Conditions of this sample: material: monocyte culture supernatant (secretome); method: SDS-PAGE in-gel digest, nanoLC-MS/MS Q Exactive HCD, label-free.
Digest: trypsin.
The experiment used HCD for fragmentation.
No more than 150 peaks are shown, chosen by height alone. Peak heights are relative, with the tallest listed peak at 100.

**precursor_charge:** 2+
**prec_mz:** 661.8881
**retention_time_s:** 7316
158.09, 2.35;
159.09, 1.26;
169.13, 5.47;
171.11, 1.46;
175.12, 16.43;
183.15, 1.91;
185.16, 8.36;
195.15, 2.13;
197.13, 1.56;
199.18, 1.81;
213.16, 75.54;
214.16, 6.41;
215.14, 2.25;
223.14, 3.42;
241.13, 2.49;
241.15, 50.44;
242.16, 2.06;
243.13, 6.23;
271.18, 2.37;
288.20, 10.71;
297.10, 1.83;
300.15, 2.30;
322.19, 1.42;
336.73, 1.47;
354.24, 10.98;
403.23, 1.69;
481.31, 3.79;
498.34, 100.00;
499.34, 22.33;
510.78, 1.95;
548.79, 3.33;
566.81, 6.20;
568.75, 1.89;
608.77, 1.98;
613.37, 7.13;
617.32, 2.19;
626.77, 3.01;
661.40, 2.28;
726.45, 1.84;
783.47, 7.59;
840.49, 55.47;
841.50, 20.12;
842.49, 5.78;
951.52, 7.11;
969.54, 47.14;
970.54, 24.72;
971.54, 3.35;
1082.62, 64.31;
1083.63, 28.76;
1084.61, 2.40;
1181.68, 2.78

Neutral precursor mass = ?
The value is 1321.762 Da, the product of (m/z − 1.00728) and 2.

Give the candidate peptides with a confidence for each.
(ac)-VVLEGGIDPILR
Conf.: 99%

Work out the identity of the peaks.
158.09,y_1-17
171.11,int. GI
175.12,y_1
213.16,a_2
214.16,a_2+i
215.14,int. LE-28
223.14,b_2-18
241.15,b_2
242.16,b_2+i
243.13,int. LE
271.18,y_2-17
288.20,y_2
300.15,int. LEG
354.24,b_3
481.31,y_4-17
498.34,y_4
499.34,y_4+i
613.37,y_5
726.45,y_6
783.47,y_7
840.49,y_8
841.50,y_8+i
842.49,y_8+2i
951.52,y_9-18
969.54,y_9
970.54,y_9+i
971.54,y_9+2i
1082.62,y_10
1083.63,y_10+i
1181.68,y_11